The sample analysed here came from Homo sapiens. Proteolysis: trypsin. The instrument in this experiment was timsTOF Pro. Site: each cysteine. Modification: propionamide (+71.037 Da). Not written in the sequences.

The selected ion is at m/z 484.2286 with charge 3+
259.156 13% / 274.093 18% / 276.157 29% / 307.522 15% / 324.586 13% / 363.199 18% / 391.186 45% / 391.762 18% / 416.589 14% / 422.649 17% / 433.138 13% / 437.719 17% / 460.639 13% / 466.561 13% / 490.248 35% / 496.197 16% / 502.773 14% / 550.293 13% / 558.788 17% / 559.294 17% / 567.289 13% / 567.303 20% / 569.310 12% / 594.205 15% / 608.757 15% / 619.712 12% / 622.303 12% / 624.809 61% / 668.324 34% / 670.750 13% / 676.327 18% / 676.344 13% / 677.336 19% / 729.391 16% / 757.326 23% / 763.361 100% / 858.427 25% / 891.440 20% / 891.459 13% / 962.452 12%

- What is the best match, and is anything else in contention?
  DSDELKSWVN(+0.98)EK
How sure: very strong

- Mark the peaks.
  y2 (276.157), y3 (391.186), y7-NH3++ (437.719), y4 (490.248), y8++ (502.773), y9-NH3++ (558.788), y9-NH3++ iso1 (559.294), y9++ (567.289), y10++ (624.809), y11++ (668.324), y5 (676.327), b7-H2O (757.326), y6 (763.361), y7 (891.459)

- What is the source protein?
  Spectrin alpha chain, non-erythrocytic 1 (SPTAN1, Q13813), residues 581 to 592.

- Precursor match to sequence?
  Computed m/z 484.2281, giving +1.1 ppm error.

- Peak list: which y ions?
  y2, y3, y4, y5, y6, y7, y8, y9, y10 and y11.